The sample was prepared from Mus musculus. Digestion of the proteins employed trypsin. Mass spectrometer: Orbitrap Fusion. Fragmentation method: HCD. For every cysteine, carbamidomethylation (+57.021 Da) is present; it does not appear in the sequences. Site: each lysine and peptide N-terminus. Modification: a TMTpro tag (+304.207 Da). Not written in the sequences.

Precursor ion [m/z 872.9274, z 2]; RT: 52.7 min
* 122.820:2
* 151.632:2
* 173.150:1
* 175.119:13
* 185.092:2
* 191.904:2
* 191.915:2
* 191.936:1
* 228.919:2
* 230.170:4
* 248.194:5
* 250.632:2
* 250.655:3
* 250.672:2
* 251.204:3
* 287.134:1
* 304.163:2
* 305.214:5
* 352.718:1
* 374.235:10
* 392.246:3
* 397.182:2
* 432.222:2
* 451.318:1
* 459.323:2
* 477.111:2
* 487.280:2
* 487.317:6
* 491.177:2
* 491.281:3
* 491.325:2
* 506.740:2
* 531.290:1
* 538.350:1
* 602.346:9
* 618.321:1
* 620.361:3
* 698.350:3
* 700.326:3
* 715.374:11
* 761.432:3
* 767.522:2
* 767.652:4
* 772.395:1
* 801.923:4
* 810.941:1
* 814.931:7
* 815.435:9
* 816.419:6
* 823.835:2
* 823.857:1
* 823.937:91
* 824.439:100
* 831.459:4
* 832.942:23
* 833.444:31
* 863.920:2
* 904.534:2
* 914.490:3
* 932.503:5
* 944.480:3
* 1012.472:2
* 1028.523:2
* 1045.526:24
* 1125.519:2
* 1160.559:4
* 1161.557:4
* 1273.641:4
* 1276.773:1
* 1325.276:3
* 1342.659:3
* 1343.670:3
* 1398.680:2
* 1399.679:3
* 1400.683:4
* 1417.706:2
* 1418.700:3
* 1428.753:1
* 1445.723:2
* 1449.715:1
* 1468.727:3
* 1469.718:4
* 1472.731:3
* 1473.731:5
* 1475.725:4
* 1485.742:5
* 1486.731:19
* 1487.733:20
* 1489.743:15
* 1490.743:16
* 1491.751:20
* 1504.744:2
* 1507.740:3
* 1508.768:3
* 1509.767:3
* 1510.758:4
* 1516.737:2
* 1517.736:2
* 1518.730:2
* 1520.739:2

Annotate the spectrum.
175.119 y1 +R, 304.163 y2 +E, 432.222 y3 +Q, 531.290 y4 +V, 618.321 y5 +S, 715.374 y6 +P, 816.419 y7 +T, 944.480 y8 +Q, 1045.526 y9 +T, 1160.559 y10 +D, 1273.641 y11 +I, 700.326 b3 +S[Phospho]ID, 287.134 y2-NH3, 698.350 y6-NH3, 487.317 b2-H3PO4, 602.346 b3-H3PO4, 831.459 b5-H3PO4, 932.503 b6-H3PO4, 1012.472 b6-H2O, 823.937 parent-H3PO4++, 863.920 parent-H2O++, 305.214 tag ion, 824.439 parent-H3PO4++ 13C, 1161.557 y10 13C

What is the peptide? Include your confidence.
S[Phospho]IDTQTPSVQER
Chance of being right: 99%

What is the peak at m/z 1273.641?
The ion observed at m/z 1273.641 is y11. It represents the last 11 residues (IDTQTPSVQER), charge 1+.

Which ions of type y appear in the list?
y1, y2, y3, y4, y5, y6, y7, y8, y9, y10 and y11.

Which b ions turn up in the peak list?
b3.